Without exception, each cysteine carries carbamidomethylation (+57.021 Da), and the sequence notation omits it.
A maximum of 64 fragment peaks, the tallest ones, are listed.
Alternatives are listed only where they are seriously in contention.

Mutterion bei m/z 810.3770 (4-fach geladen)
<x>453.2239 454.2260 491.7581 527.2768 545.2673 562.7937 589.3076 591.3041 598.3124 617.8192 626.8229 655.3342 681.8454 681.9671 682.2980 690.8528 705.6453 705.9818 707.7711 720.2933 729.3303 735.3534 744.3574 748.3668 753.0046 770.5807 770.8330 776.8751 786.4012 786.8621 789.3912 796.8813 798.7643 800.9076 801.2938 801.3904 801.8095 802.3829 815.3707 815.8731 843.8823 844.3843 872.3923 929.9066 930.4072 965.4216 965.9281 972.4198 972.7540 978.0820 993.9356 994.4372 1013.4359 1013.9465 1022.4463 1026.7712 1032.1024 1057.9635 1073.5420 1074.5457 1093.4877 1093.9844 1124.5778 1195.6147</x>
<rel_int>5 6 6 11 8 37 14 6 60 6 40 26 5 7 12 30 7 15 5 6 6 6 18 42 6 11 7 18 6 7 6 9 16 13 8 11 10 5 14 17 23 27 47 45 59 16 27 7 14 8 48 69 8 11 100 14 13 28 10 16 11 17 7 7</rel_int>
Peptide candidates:
  GALVDRAGGGGAAAAGGADGGGDDAGGGAATNPERRW - highly likely, 90%
Monoisotopic mass: 3237.4896 Da | Cleavages seen: 11 of 36 | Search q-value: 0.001 | Species: Chlamydomonas reinhardtii
Interpreted peaks: 786.86 y15++; 815.37 y16++; 843.88 y17++; 872.39 y18++; 929.91 y19++; 965.42 y20++; 993.94 y21++; 1022.45 y22++; 681.97 y22+++; 1057.96 y23++; 705.65 y23+++; 1093.49 y24++; 729.33 y24+++; 753.00 y25+++; 491.76 b12++; 527.28 b13++; 1124.58 b14; 562.79 b14++; 1195.61 b15; 598.31 b15++; 626.82 b16++; 655.33 b17++; 690.85 b18++; 748.37 b19++; 776.88 b20++; 1013.44 y22-H2O++; 589.31 b15-H2O++; 617.82 b16-H2O++; 681.85 b18-H2O++; 796.88 b21-NH3++; 682.30 y22+++ 13C; 705.98 y23+++ 13C; 815.87 y16++ 13C; 844.38 y17++ 13C; 930.41 y19++ 13C; 965.93 y20++ 13C; 994.44 y21++ 13C; 1013.95 y22-H2O++ 13C; 1093.98 y24++ 13C

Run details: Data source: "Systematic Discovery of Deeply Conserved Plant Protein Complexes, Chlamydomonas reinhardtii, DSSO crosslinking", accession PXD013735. The sample originates from Chlamydomonas reinhardtii. The sample: run type: fraction series; strain: UTEX 90; material: whole-cell native extract; treatment: DSSO crosslinking (0.5 mM, 1 hour); extract: size exclusion chromatography fraction of native extract; fraction: SEC fraction 14. Proteolysis was carried out with chymotrypsin. How were the spectra acquired? On Orbitrap Fusion Lumos, using CID.